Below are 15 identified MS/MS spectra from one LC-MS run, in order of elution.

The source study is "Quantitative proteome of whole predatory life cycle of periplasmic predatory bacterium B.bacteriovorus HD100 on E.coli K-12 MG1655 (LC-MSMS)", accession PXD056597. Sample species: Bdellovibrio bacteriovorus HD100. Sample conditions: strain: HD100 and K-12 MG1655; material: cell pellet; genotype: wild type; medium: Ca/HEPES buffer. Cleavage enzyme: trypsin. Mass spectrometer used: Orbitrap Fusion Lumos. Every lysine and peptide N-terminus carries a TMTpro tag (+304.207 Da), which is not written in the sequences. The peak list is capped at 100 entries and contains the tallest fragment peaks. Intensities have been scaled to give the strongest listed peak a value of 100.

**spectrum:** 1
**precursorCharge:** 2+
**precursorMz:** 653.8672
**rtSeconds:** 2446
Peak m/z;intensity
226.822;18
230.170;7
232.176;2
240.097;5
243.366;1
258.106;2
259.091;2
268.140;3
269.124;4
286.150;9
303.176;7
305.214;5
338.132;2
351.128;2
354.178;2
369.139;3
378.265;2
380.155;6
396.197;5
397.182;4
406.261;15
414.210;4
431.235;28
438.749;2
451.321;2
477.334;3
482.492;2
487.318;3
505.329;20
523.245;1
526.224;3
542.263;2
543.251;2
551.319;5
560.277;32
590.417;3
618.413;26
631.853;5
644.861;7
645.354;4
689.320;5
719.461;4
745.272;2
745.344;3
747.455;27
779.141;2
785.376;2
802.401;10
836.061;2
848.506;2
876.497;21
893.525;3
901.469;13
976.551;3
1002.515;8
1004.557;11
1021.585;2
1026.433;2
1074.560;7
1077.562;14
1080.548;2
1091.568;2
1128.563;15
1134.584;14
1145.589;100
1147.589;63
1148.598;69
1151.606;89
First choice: TVLEEQQR (99%)
Molecular formula: C49[13C]7H96N14[15N]2O19 | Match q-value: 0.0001 | Species: Bdellovibrio bacteriovorus
Peak annotations: 303.18 y2 | 431.24 y3 | 560.28 y4 | 689.32 y5 | 802.40 y6 | 901.47 y7 | 406.26 b1 | 505.33 b2 | 618.41 b3 | 747.46 b4 | 876.50 b5 | 1004.56 b6 | 286.15 y2-NH3 | 414.21 y3-NH3 | 542.26 y4-H2O | 543.25 y4-NH3 | 785.38 y6-NH3 | 487.32 b2-H2O | 378.27 a1 | 477.33 a2 | 590.42 a3 | 719.46 a4 | 848.51 a5 | 644.86 parent-H2O 2+ | 645.35 parent-NH3 2+ | 305.21 intact tag

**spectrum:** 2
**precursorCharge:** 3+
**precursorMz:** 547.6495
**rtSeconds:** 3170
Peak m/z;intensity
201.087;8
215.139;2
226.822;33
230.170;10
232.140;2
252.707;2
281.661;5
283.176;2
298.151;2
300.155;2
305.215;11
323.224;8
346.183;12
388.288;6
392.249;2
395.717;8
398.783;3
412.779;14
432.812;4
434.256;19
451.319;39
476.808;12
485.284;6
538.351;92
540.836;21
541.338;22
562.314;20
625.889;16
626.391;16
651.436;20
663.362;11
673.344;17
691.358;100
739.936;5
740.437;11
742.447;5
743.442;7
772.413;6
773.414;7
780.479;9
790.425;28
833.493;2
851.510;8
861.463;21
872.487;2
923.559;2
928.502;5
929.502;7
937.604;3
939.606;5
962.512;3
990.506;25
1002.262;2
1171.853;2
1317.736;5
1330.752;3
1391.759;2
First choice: EQEVAEISK (99%)
Molecular formula: C59[13C]14H123N13[15N]4O24 | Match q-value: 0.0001 | Species: Bdellovibrio bacteriovorus
Peak annotations: 451.32 y1 | 538.35 y2 | 651.44 y3 | 780.48 y4 | 851.51 y5 | 434.26 b1 | 562.31 b2 | 691.36 b3 | 790.43 b4 | 861.46 b5 | 990.51 b6 | 673.34 b3-H2O | 772.41 b4-H2O | 663.36 a3 | 962.51 a6 | 201.09 int AE | 300.16 int EVA | 305.22 intact tag

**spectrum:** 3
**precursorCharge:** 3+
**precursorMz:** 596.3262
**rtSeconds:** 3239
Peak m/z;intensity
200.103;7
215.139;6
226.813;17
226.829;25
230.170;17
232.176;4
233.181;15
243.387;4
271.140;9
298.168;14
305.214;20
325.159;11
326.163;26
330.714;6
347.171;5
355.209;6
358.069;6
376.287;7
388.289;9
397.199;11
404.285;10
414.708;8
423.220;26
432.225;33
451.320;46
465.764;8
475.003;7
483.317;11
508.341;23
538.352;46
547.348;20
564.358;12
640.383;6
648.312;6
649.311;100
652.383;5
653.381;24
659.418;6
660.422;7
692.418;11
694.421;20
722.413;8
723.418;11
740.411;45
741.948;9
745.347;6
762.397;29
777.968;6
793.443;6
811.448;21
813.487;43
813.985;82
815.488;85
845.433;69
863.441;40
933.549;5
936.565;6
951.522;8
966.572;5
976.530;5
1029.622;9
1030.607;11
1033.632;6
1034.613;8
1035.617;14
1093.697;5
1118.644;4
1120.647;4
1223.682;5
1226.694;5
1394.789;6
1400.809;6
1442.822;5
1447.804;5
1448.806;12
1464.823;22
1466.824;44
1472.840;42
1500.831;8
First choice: DNDITLASDSK (99%)
Molecular formula: C63[13C]14H129N15[15N]4O28 | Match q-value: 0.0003 | Species: Bdellovibrio bacteriovorus
Peak annotations: 451.32 y1 | 538.35 y2 | 653.38 y3 | 740.41 y4 | 811.45 y5 | 649.31 b3 | 762.40 b4 | 863.44 b5 | 976.53 b6 | 793.44 y5-H2O | 1120.65 y8-H2O | 845.43 b5-H2O | 305.21 intact tag

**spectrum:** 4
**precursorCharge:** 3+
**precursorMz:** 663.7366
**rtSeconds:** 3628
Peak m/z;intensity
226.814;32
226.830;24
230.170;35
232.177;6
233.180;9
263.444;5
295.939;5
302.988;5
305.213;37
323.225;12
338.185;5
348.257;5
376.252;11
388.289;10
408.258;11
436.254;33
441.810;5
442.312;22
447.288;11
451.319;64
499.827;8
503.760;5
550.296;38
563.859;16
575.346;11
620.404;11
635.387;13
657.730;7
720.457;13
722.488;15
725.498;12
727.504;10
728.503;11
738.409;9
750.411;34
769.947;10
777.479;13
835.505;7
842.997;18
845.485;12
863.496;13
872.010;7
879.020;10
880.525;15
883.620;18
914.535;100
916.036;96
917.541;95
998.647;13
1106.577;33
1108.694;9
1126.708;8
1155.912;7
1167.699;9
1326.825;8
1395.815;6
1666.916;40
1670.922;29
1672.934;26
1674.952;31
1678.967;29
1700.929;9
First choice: MNLSIQDKK (99%)
Molecular formula: C69[13C]21H156N16[15N]6O24S | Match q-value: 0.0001 | Species: Bdellovibrio bacteriovorus
Peak annotations: 451.32 y1 | 883.62 y2 | 442.31 y2 2+ | 998.65 y3 | 499.83 y3 2+ | 1126.71 y4 | 563.86 y4 2+ | 620.40 y5 2+ | 1326.83 y6 | 720.46 y7 2+ | 777.48 y8 2+ | 436.25 b1 | 550.30 b2 | 750.41 b4 | 863.50 b5 | 1106.58 b7 | 769.95 b8 2+ | 1108.69 y4-H2O | 845.49 b5-H2O | 408.26 a1 | 635.39 a3 | 835.51 a5 | 657.73 parent-H2O 3+ | 305.21 intact tag

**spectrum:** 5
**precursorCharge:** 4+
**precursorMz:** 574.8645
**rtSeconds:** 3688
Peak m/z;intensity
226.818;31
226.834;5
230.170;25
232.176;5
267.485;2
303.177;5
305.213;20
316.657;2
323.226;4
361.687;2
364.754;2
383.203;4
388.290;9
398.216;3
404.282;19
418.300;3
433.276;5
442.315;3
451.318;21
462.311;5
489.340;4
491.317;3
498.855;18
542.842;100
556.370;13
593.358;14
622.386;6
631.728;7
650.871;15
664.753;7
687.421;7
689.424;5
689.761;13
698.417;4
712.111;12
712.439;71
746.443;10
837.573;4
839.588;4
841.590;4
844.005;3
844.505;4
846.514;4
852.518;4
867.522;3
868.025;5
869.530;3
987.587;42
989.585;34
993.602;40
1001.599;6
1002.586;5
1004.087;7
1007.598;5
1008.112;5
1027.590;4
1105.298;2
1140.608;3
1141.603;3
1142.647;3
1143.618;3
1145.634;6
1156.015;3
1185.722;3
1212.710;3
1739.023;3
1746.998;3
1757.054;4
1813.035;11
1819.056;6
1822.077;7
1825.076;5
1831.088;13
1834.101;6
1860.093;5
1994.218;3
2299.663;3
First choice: VSKFDDLKK (99%)
Molecular formula: C81[13C]28H182N16[15N]8O27 | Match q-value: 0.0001 | Species: Bdellovibrio bacteriovorus
Peak annotations: 451.32 y1 | 442.32 y2 2+ | 498.86 y3 2+ | 556.37 y4 2+ | 687.42 y6 2+ | 631.73 y8 3+ | 404.28 b1 | 491.32 b2 | 462.31 b3 2+ | 1185.72 b5 | 593.36 b5 2+ | 650.87 b6 2+ | 698.42 b7-H2O 2+ | 305.21 intact tag

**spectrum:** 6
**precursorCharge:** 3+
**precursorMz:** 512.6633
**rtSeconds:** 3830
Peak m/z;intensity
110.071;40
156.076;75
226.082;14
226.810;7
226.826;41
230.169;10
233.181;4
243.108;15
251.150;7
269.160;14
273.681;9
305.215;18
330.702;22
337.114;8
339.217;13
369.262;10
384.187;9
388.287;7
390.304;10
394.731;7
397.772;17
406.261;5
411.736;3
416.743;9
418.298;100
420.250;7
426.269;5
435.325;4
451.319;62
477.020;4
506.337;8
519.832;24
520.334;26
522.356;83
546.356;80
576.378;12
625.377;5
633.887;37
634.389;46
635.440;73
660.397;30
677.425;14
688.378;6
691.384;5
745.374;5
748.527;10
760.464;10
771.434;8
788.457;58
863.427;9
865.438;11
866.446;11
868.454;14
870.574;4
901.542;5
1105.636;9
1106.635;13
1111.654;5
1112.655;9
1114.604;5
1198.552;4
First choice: IQNQILAK (99%)
Molecular formula: C57[13C]14H124N14[15N]4O18 | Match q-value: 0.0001 | Species: Bdellovibrio bacteriovorus
Peak annotations: 451.32 y1 | 522.36 y2 | 635.44 y3 | 748.53 y4 | 418.30 b1 | 546.36 b2 | 660.40 b3 | 788.46 b4 | 901.54 b5 | 771.43 b4-NH3 | 390.30 a1 | 760.46 a4 | 243.11 int QN | 426.27 int QILA | 305.22 intact tag

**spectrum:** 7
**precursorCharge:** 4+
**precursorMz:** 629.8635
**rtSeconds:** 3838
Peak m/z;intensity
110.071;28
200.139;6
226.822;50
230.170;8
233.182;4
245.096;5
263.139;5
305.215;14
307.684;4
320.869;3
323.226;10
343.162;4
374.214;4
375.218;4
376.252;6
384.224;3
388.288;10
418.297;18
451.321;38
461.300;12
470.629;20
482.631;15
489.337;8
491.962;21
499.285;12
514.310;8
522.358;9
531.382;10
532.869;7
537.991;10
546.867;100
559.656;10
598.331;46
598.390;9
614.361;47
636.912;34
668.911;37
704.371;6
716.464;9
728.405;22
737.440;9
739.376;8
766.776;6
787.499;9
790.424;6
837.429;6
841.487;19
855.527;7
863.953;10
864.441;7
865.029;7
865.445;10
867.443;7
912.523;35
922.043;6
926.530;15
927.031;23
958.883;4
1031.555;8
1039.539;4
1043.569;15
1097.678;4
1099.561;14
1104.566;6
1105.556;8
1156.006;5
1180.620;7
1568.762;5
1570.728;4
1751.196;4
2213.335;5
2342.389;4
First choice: LIEKPM(ox)HMALNPSVGVR (99%)
Molecular formula: C99[13C]14H192N26[15N]4O29S2 | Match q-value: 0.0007 | Species: Bdellovibrio bacteriovorus
Peak annotations: 614.36 y6 | 307.68 y6 2+ | 728.41 y7 | 841.49 y8 | 912.52 y9 | 1043.57 y10 | 1180.62 y11 | 418.30 b1 | 531.38 b2 | 546.87 b4 2+ | 668.91 b6 2+ | 737.44 b7 2+ | 491.96 b7 3+ | 110.07 imm H | 305.22 intact tag

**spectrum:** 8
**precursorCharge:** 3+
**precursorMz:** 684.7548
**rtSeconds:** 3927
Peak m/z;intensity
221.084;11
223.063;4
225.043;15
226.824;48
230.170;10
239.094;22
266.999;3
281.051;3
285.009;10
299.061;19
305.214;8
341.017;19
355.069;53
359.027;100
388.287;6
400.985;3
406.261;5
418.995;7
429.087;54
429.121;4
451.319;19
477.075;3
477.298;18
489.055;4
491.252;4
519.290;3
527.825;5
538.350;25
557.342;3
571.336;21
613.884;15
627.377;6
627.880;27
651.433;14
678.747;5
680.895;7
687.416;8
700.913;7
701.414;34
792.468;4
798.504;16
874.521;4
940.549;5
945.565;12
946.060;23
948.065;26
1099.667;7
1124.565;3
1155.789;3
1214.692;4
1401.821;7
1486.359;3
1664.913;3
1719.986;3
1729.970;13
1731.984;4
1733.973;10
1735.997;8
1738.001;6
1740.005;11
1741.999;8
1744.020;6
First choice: TKDTSLFISK (99%)
Molecular formula: C75[13C]21H161N15[15N]6O26 | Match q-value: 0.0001 | Species: Bdellovibrio bacteriovorus
Peak annotations: 451.32 y1 | 538.35 y2 | 651.43 y3 | 798.50 y4 | 1099.67 y7 | 1214.69 y8 | 406.26 b1 | 477.30 b3 2+ | 527.83 b4 2+ | 571.34 b5 2+ | 627.88 b6 2+ | 1401.82 b7 | 701.41 b7 2+ | 792.47 b9-H2O 2+ | 678.75 parent-H2O 3+ | 305.21 intact tag

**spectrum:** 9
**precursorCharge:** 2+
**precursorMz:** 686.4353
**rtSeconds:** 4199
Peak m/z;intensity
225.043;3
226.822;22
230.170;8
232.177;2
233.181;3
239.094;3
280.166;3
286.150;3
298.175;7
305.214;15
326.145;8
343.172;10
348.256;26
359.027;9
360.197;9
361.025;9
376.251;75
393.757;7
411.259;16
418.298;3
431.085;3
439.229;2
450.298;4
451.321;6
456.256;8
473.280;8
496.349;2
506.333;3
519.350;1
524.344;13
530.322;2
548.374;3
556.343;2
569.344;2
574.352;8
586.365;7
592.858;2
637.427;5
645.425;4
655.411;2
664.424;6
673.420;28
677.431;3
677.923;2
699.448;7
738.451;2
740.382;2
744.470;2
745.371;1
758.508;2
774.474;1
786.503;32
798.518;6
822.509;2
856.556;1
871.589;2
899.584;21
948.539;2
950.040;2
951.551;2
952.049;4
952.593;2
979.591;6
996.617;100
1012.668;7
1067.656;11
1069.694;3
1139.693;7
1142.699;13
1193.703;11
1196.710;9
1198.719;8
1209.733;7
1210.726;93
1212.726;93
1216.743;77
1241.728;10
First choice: APTVLIIGQR (99%)
Molecular formula: C56[13C]7H111N15[15N]2O16 | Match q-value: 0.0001 | Species: Bdellovibrio bacteriovorus
Peak annotations: 360.20 y3 | 473.28 y4 | 586.37 y5 | 699.45 y6 | 798.52 y7 | 996.62 y9 | 376.25 b1 | 574.35 b3 | 673.42 b4 | 786.50 b5 | 899.58 b6 | 1012.67 b7 | 1069.69 b8 | 286.15 y2-NH3 | 343.17 y3-NH3 | 456.26 y4-NH3 | 569.34 y5-NH3 | 979.59 y9-NH3 | 556.34 b3-H2O | 655.41 b4-H2O | 348.26 a1 | 645.43 a4 | 758.51 a5 | 871.59 a6 | 677.43 parent-H2O 2+ | 677.92 parent-NH3 2+ | 280.17 int PTV-H2O | 298.18 int PTV | 411.26 int PTVL | 524.34 int PTVLI | 637.43 int PTVLII | 305.21 intact tag

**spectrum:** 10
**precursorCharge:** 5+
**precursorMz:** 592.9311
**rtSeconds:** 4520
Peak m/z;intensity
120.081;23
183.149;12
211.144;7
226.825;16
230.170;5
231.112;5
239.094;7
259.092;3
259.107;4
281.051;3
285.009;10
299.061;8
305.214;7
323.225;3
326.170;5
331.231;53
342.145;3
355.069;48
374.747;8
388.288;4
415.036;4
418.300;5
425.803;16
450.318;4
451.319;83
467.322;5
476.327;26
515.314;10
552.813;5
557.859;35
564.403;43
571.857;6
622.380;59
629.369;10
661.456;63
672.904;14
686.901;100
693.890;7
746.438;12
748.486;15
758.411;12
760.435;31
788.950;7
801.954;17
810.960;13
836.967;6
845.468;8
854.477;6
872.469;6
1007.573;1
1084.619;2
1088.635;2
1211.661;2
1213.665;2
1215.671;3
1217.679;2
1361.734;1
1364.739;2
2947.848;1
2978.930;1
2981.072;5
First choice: EKYIDEEVEIPLDEAQK (99%)
Molecular formula: C114[13C]21H217N23[15N]6O43 | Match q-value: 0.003 | Species: Bdellovibrio bacteriovorus
Peak annotations: 451.32 y1 | 1007.57 y6 | 552.81 y7 2+ | 515.31 b3 2+ | 571.86 b4 2+ | 629.37 b5 2+ | 693.89 b6 2+ | 758.41 b7 2+ | 872.47 b9 2+ | 305.21 intact tag

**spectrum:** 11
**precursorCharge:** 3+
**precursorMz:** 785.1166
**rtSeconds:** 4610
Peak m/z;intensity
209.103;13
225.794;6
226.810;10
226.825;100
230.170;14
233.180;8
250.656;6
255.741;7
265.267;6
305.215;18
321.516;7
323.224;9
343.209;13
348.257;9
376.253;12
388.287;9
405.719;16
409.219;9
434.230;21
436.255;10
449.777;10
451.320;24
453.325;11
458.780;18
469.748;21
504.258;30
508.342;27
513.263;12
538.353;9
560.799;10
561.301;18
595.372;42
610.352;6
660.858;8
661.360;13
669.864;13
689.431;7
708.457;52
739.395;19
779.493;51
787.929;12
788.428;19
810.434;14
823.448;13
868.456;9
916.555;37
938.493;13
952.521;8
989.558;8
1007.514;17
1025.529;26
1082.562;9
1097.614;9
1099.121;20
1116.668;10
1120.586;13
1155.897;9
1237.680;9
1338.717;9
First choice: ASFEAGASLVTVHALSGK (99%)
Molecular formula: C93[13C]14H175N23[15N]4O31 | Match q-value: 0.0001 | Species: Bdellovibrio bacteriovorus
Peak annotations: 451.32 y1 | 508.34 y2 | 595.37 y3 | 708.46 y4 | 779.49 y5 | 916.56 y6 | 458.78 y6 2+ | 1116.67 y8 | 989.56 y17 2+ | 376.25 b1 | 610.35 b3 | 739.40 b4 | 810.43 b5 | 938.49 b7 | 1025.53 b8 | 1237.68 b10 | 1338.72 b11 | 787.93 b13 2+ | 823.45 b14 2+ | 449.78 y6-H2O 2+ | 1007.51 b8-H2O | 1120.59 b9-H2O | 348.26 a1 | 209.10 int HA | 409.22 int TVHA | 305.22 intact tag | 788.43 b13 2+ iso1

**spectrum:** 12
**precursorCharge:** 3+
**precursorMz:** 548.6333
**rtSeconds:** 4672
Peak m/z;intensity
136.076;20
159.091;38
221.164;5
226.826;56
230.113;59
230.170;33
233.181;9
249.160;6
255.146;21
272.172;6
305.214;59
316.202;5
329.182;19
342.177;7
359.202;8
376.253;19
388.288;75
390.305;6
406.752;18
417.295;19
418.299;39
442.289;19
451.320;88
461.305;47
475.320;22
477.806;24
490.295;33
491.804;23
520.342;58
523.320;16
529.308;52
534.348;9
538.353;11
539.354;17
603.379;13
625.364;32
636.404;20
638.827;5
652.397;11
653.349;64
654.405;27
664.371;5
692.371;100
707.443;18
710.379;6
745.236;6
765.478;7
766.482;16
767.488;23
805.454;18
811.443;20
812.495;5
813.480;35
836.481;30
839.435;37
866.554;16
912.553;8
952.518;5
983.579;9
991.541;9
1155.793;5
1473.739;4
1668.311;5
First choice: QGYWIYGLSPR (99%)
Molecular formula: C72[13C]7H115N17[15N]2O19 | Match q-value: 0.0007 | Species: Bdellovibrio bacteriovorus
Peak annotations: 272.17 y2 | 359.20 y3 | 529.31 y5 | 692.37 y6 | 805.45 y7 | 991.54 y8 | 490.30 b2 | 653.35 b3 | 839.44 b4 | 952.52 b5 | 255.15 y2-NH3 | 342.18 y3-NH3 | 625.36 a3 | 811.44 a4 | 136.08 imm Y | 159.09 imm W | 305.21 intact tag

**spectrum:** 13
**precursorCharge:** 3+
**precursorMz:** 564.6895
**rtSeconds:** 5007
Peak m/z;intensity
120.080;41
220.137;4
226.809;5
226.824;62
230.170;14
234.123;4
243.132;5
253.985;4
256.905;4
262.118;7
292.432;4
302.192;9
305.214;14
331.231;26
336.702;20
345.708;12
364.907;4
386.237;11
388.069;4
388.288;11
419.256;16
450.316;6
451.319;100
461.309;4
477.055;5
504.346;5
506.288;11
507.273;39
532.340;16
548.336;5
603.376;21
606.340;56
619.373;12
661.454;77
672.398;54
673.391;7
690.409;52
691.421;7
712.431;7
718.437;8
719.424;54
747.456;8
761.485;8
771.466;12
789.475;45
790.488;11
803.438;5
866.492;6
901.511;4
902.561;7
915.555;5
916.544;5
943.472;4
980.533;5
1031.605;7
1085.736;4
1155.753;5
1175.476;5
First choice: NIASVLEPLK (99%)
Molecular formula: C65[13C]14H136N14[15N]4O21 | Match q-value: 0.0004 | Species: Bdellovibrio bacteriovorus
Peak annotations: 451.32 y1 | 661.45 y3 | 331.23 y3 2+ | 419.26 b1 | 532.34 b2 | 603.38 b3 | 690.41 b4 | 789.48 b5 | 902.56 b6 | 1031.61 b7 | 672.40 b4-H2O | 771.47 b5-H2O | 504.35 a2 | 761.49 a5 | 243.13 int LE | 305.21 intact tag

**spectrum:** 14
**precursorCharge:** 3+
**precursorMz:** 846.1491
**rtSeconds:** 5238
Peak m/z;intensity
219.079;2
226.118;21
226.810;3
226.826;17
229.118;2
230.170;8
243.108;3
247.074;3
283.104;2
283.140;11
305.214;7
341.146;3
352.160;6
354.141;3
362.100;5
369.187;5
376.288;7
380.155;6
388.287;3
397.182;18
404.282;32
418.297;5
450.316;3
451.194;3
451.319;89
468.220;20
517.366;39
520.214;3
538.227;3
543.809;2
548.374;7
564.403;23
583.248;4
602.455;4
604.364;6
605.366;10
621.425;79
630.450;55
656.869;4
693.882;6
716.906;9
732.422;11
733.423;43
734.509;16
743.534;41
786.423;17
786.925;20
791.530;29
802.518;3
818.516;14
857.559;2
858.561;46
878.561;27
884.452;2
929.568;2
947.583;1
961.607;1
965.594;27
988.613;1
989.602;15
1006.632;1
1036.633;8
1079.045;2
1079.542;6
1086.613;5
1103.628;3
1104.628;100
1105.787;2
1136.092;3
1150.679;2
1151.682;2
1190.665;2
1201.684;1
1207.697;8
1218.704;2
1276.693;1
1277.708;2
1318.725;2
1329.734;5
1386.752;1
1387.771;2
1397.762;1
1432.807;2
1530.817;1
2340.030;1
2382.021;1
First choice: VLLIDMDPQGNASSGLGIK (99%)
Molecular formula: C99[13C]14H192N24[15N]4O34S | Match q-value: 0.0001
Peak annotations: 451.32 y1 | 564.40 y2 | 621.43 y3 | 734.51 y4 | 791.53 y5 | 878.56 y6 | 965.59 y7 | 1036.63 y8 | 1150.68 y9 | 1207.70 y10 | 1432.81 y12 | 716.91 y12 2+ | 404.28 b1 | 517.37 b2 | 630.45 b3 | 743.53 b4 | 858.56 b5 | 989.60 b6 | 1104.63 b7 | 1201.68 b8 | 1329.73 b9 | 1386.75 b10 | 947.58 y7-H2O | 1190.67 y10-NH3 | 1318.73 y11-NH3 | 1530.82 y13-NH3 | 1086.61 b7-H2O | 376.29 a1 | 602.46 a3 | 961.61 a6 | 219.08 int DM-CO | 226.12 int PQ | 229.12 int ID | 243.11 int GNA | 247.07 int DM | 283.14 int PQG | 341.15 int DPQ | 362.10 int DMD | 397.18 int PQGN | 468.22 int PQGNA | 305.21 intact tag | 1151.68 y9 iso1

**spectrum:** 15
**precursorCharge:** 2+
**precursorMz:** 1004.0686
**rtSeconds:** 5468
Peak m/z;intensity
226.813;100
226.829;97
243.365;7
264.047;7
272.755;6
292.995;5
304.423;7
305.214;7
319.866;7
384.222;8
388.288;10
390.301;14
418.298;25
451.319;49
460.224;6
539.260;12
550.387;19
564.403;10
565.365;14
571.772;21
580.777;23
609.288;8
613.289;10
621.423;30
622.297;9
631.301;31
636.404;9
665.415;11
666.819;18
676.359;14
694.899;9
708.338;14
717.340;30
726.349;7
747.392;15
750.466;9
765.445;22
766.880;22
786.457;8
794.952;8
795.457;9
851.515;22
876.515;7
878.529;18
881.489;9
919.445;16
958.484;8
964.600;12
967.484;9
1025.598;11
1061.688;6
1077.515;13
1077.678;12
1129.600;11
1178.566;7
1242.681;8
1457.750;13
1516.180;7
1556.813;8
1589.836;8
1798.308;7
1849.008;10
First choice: IFAELFTSEDVK (99%)
Molecular formula: C81[13C]14H149N15[15N]4O27 | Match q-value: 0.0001 | Species: Bdellovibrio bacteriovorus
Peak annotations: 451.32 y1 | 550.39 y2 | 665.42 y3 | 881.49 y5 | 1129.60 y7 | 1242.68 y8 | 1589.84 y11 | 418.30 b1 | 565.37 b2 | 636.40 b3 | 765.45 b4 | 878.53 b5 | 1025.60 b6 | 1457.75 b10 | 1556.81 b11 | 390.30 a1 | 305.21 intact tag